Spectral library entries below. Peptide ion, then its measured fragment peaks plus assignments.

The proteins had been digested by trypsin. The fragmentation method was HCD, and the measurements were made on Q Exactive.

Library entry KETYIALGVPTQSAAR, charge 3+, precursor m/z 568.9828
(120.081,40),
(129.102,37),
(130.086,18),
(136.076,43) <imm(Y)>,
(143.118,20),
(147.112,14),
(157.061,14),
(157.097,10),
(157.133,11),
(169.097,11),
(171.112,15),
(173.092,10),
(175.071,10),
(175.107,8),
(175.120,21) <y1+>,
(183.149,9),
(185.092,8),
(185.128,7),
(187.144,17),
(197.128,11),
(201.086,7),
(201.123,10),
(203.066,13),
(203.102,10),
(207.112,8),
(215.138,10),
(233.164,16),
(235.107,8),
(242.149,15) <internal-ALG>,
(249.160,15),
(258.144,10) <b2+>,
(272.123,7),
(277.154,7),
(286.138,7),
(327.167,8) <internal-PTQ>,
(348.155,21),
(355.162,7),
(365.696,41) <y7++>,
(366.204,12),
(470.187,10),
(476.750,8),
(477.254,15),
(532.284,18) <y5+>,
(551.359,20),
(585.268,14),
(586.310,38),
(633.331,20) <y6+>,
(635.331,9),
(644.304,7),
(657.346,48),
(682.346,8),
(706.376,26) <b6+>,
(712.372,8) <y7-H2O+>,
(717.351,11),
(730.383,100) <y7+>,
(752.869,20),
(753.387,12),
(770.427,28),
(810.381,8),
(862.421,7),
(866.459,9),
(876.483,38) <b8+>,
(933.495,28),
(975.555,10) <b9+>
Confidence: 0.99

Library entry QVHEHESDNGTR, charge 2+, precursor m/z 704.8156
(110.072,9) <imm(H)>,
(129.102,22),
(147.113,14),
(175.119,17) <y1+>,
(176.212,3),
(182.129,4),
(183.113,5),
(200.139,9) <a2+>,
(204.134,12),
(244.092,10),
(244.129,27),
(246.180,8),
(258.144,5),
(261.155,19),
(267.108,5),
(276.155,16),
(305.181,14),
(315.168,7),
(325.188,4),
(331.197,24),
(333.179,4),
(343.162,4),
(347.182,4) <b3-H2O+>,
(357.176,11),
(365.192,5) <b3+>,
(372.188,9),
(375.197,3),
(392.215,17),
(441.171,5),
(447.231,24) <y4+>,
(459.184,17),
(461.270,18),
(463.245,10),
(469.244,10),
(476.228,4) <b4-H2O+>,
(477.216,6),
(505.296,5),
(527.244,24),
(530.255,4),
(540.238,3),
(541.226,14),
(558.246,26),
(559.256,5),
(583.316,5),
(591.250,33) <y10++>,
(599.323,16),
(600.306,22),
(616.344,4),
(649.293,8) <y6+>,
(651.825,4),
(659.333,18),
(669.348,12),
(686.350,25),
(686.780,9),
(687.360,63),
(687.791,12),
(688.322,14),
(695.807,58) <precursor-H2O++>,
(696.303,100) <precursor-NH3++>,
(778.332,9) <y7+>,
(915.391,21) <y8+>,
(1044.433,12) <y9+>,
(1181.493,14) <y10+>,
(1182.480,4)
Confidence: 0.99

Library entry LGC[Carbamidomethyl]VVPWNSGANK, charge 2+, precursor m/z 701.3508
(96.777,4),
(97.047,5),
(101.071,5),
(120.081,3),
(129.102,4) <y1-H2O+>,
(133.043,12) <imm(C(cam))>,
(136.076,3),
(143.118,2) <a2+>,
(147.113,2) <y1+>,
(169.134,2),
(171.112,3) <b2+>,
(175.118,3),
(185.165,2),
(188.140,2),
(201.123,2),
(213.160,2),
(214.154,8),
(218.059,5) <internal-GC[Carbamidomethyl]>,
(226.118,4),
(232.112,6) <internal-C[Carbamidomethyl]V-CO>,
(240.134,8),
(242.149,2),
(260.106,9) <internal-C[Carbamidomethyl]V>,
(261.156,2) <y2+>,
(273.119,3),
(303.148,4) <a3+>,
(311.207,5),
(317.127,12) <internal-GC[Carbamidomethyl]V>,
(325.186,3),
(331.143,29) <b3+>,
(339.202,19),
(359.174,2) <internal-C[Carbamidomethyl]VV>,
(385.184,4),
(388.200,2),
(389.211,3) <y4+>,
(393.249,2),
(398.181,2) <internal-PWN>,
(402.216,8) <a4+>,
(416.196,10) <internal-GC[Carbamidomethyl]VV>,
(430.211,17) <b4+>,
(437.214,3) <y8++>,
(438.272,5),
(476.246,5) <y5+>,
(484.260,4),
(501.284,11) <a5+>,
(529.279,8) <b5+>,
(530.295,2),
(590.287,7) <y6+>,
(613.271,2) <internal-PWNSGA>,
(645.323,2),
(648.878,4),
(721.362,3),
(745.324,2),
(776.368,4) <y7+>,
(816.457,4),
(855.411,3) <y8-H2O+>,
(856.398,8) <y8-NH3+>,
(873.420,100) <y8+>,
(878.448,4),
(915.522,4),
(916.481,3),
(972.487,22) <y9+>,
(1029.577,2),
(1071.554,6) <y10+>
Confidence: 0.99